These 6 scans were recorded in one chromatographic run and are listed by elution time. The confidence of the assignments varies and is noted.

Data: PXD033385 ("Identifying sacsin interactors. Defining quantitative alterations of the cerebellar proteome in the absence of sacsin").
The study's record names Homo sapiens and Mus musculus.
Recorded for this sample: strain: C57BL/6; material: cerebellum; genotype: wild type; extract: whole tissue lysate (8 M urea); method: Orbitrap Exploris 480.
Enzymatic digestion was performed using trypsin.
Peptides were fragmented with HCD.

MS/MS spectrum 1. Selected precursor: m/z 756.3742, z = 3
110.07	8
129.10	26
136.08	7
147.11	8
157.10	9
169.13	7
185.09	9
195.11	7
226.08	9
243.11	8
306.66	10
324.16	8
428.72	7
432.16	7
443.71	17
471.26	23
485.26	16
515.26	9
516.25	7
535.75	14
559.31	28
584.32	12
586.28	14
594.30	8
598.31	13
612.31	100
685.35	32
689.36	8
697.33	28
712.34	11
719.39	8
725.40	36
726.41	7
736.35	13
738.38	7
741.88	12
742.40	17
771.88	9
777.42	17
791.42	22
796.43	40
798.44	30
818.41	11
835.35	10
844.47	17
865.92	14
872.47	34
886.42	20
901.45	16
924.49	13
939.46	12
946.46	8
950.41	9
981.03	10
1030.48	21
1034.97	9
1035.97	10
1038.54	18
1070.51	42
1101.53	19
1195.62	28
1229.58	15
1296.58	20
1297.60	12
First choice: KDDGGIVICEAQNQALPSGHSK (confidence 0.99)
Mods: none | Bonds covered: 13 of 21
Ions assigned:
147.11 y(1)
515.26 y(5)
612.31 y(6)
306.66 y(6)(2+)
725.40 y(7)
796.43 y(8)
924.49 y(9)
1038.54 y(10)
586.28 b(6)
685.35 b(7)
798.44 b(8)
901.45 b(9)
1030.48 b(10)
1101.53 b(11)
1229.58 b(12)
736.35 b(14)(2+)
771.88 b(15)(2+)
129.10 y(1)-H2O
594.30 y(6)-H2O
946.46 y(19)-NH3(2+)
157.10 int PS-CO
185.09 int PS
243.11 int QN
432.16 int CEAQ
110.07 Imm-H

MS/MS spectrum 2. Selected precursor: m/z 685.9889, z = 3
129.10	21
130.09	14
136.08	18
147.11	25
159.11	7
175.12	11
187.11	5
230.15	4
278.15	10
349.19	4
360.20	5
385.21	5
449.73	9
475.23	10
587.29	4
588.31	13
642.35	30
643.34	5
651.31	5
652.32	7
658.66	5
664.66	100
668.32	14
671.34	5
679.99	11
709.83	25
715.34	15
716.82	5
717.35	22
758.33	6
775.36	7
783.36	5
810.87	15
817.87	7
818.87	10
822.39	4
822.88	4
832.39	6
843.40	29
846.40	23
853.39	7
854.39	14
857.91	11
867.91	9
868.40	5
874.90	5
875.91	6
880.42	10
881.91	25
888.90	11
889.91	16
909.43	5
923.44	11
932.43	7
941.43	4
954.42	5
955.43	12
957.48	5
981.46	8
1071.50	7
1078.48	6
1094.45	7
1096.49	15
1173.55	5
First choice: ARLAEQAERYDDM[Oxidation]AAAMK (confidence 0.65); else ARLAEQAERYDDMASAMK (confidence 0.25)
The fragments do not clearly separate these candidates.
Ions assigned for the first candidate:
147.11 y(1)
278.15 y(2)
349.19 y(3)
758.33 y(13)(2+)
652.32 b(11)(2+)
709.83 b(12)(2+)
783.36 b(13)(2+)
818.87 b(14)(2+)
854.39 b(15)(2+)
889.91 b(16)(2+)
955.43 b(17)(2+)
129.10 y(1)-H2O
130.09 y(1)-NH3
664.66 precursor-CH4SO(3+)
679.99 precursor-H2O(3+)
136.08 Imm-Y

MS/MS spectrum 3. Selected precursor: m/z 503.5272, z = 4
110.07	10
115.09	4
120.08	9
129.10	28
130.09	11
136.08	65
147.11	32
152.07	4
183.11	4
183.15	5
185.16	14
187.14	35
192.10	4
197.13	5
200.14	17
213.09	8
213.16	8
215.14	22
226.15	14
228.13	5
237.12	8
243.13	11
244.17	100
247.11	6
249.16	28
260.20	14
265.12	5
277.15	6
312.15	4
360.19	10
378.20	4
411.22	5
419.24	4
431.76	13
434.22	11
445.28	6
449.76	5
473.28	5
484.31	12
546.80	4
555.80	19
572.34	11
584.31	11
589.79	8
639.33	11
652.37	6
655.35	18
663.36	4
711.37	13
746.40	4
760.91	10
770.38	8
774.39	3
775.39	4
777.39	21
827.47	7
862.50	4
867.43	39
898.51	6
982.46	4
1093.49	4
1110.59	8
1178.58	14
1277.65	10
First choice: LYTLVLT[Dehydrated]DPDAPSRKDPK (confidence 0.65); else LYTLVLTD[Dehydrated]PDAPSRKDPK (confidence 0.25)
The fragments leave the site open.
Ions assigned for the first candidate:
147.11 y(1)
244.17 y(2)
827.47 y(7)
898.51 y(8)
449.76 y(8)(2+)
1110.59 y(10)
555.80 y(10)(2+)
711.37 y(13)(2+)
760.91 y(14)(2+)
277.15 b(2)
378.20 b(3)
129.10 y(1)-H2O
130.09 y(1)-NH3
226.15 y(2)-H2O
546.80 y(10)-H2O(2+)
360.19 b(3)-H2O
473.28 b(4)-H2O
572.34 b(5)-H2O
249.16 a(2)
185.16 int LV-CO
187.14 int TL-CO
197.13 int LT[Dehydrated]
213.09 int DP
213.16 int LV
215.14 int TL
237.12 int YT-CO
247.11 int YT-H2O
265.12 int YT
312.15 int LT[Dehydrated]D
411.22 int VLT[Dehydrated]D
584.31 int PSRKD
136.08 Imm-Y

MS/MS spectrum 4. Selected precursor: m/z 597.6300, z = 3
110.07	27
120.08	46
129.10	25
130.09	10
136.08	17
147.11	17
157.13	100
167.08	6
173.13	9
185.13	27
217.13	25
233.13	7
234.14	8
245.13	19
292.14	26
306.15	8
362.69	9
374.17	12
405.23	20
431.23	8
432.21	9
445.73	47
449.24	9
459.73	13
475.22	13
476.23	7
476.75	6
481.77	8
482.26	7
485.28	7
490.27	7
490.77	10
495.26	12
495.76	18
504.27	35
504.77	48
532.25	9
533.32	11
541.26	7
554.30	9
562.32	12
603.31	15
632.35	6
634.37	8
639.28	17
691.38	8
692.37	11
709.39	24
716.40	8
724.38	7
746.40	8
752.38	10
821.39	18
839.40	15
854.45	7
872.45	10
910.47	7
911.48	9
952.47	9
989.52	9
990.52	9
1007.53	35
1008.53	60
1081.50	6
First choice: unknown

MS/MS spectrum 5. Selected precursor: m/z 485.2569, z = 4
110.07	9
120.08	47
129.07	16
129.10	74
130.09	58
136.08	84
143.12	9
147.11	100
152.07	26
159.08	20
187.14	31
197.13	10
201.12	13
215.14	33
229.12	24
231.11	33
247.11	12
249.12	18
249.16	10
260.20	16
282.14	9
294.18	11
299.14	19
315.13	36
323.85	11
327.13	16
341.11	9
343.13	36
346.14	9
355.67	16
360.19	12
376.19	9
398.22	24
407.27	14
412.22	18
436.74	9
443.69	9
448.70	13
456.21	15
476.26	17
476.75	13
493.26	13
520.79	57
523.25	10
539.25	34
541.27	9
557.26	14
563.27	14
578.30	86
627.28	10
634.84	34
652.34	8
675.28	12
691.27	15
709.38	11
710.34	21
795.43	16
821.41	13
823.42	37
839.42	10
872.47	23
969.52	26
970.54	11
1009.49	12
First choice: no confident match

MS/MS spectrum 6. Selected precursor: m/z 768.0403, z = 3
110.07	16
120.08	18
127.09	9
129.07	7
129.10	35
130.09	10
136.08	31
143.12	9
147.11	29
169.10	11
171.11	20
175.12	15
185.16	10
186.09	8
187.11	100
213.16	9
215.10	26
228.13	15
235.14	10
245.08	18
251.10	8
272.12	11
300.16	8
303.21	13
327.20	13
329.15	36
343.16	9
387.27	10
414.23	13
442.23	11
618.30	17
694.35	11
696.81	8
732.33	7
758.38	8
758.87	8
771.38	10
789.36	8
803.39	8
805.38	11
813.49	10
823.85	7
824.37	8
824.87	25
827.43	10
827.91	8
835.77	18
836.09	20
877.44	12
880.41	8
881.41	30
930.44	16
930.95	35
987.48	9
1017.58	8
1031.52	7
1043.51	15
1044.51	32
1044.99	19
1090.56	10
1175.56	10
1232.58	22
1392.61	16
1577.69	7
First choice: DVGGIVLANAC[Carbamidomethyl]GPC[Carbamidomethyl]IGQW[Oxidation]DRK (confidence 0.70)
Ions assigned:
147.11 y(1)
303.21 y(2)
805.38 y(6)
1175.56 y(9)
1232.58 y(10)
1392.61 y(11)
696.81 y(11)(2+)
732.33 y(12)(2+)
1577.69 y(13)
824.87 y(14)(2+)
881.41 y(15)(2+)
930.95 y(16)(2+)
987.48 y(17)(2+)
1044.51 y(19)(2+)
215.10 b(2)
272.12 b(3)
329.15 b(4)
442.23 b(5)
129.10 y(1)-H2O
130.09 y(1)-NH3
187.11 a(2)
414.23 a(5)
143.12 int GI-CO
171.11 int GI
185.16 int IV-CO
186.09 int AN
213.16 int IV
228.13 int GGI
327.20 int VGGI